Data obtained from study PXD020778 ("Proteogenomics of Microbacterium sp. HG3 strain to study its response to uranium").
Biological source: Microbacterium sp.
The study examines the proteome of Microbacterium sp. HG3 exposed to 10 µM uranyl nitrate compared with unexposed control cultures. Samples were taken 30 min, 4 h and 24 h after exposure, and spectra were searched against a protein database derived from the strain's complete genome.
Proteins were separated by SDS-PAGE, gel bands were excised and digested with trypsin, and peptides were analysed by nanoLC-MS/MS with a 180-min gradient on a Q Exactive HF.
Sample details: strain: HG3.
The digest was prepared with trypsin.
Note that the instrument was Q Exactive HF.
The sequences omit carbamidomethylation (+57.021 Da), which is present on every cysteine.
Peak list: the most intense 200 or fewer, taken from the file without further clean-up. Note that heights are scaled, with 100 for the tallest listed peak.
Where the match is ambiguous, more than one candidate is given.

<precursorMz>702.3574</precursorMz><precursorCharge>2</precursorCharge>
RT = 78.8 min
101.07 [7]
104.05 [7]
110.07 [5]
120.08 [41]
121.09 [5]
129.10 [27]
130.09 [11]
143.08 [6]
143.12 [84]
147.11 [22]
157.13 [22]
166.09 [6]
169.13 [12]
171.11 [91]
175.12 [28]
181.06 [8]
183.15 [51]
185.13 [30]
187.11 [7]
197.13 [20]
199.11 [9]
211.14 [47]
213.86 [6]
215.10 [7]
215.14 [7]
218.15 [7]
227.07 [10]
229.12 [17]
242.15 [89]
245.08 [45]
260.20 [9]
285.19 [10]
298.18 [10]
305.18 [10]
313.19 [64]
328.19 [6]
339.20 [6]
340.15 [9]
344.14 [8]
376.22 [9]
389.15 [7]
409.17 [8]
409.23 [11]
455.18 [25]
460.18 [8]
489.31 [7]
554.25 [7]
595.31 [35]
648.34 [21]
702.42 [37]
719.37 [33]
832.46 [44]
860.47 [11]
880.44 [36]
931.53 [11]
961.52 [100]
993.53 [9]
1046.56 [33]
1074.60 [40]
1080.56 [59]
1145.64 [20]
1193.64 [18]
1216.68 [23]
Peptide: EDIDVLAMQEIK - 0.99
Chemical formula: C60H102N14O22S | Theoretical neutral mass: 1402.7014 Da | Bonds covered: 8 of 11 | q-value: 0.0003 | Residues whose order the peaks leave open: E1-D2, M8-E10
Explained peaks: immonium Q (101.07), immonium M (104.05), y1-H2O (129.10), y1-NH3 (130.09), y1 (147.11), b2-H2O (227.07), b2 (245.08), y2 (260.20), b3-H2O (340.15), b4-H2O (455.18), b5-H2O (554.25), y5 (648.34), y6 (719.37), y7 (832.46), y8 (931.53), y9 (1046.56)